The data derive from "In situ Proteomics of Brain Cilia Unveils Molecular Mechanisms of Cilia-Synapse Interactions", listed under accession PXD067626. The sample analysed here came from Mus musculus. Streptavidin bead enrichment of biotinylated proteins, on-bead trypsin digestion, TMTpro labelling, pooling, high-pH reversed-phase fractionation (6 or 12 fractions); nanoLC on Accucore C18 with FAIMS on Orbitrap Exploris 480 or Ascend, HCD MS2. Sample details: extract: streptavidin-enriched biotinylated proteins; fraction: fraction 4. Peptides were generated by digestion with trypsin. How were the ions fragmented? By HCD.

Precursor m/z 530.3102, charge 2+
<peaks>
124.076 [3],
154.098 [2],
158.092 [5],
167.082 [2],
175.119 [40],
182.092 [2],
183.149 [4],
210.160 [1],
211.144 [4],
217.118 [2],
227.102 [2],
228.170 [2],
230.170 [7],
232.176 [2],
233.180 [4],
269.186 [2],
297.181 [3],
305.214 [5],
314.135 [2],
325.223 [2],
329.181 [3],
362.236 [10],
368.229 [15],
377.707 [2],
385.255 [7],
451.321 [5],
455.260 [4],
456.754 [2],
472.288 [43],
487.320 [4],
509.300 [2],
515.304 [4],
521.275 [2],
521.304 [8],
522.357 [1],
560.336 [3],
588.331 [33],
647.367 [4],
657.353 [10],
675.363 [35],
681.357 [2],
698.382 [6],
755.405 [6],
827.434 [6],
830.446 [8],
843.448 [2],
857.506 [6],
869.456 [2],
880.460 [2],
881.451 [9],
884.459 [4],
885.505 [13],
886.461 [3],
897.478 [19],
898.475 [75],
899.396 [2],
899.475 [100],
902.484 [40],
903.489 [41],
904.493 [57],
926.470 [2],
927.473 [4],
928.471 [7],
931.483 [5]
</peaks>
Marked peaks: 175.119 y1 +R, 385.255 y3 +PL, 472.288 y4 +S, 698.382 y6 +PE, 362.236 b1 +[+304.2071]-G, 588.331 b3 +PE, 675.363 b4 +S, 885.505 b6 +PL, 158.092 y1-NH3, 368.229 y3-NH3, 455.260 y4-NH3, 681.357 y6-NH3, 657.353 b4-H2O, 560.336 a3, 647.367 a4, 857.506 a6, 521.304 prec-H2O++, 314.135 internal PES, 305.214 intact tag
First choice: [+304.2071]-GPESPLR
P(correct): 0.80
Runners-up: nothing close
Observed mass: 1058.606 Da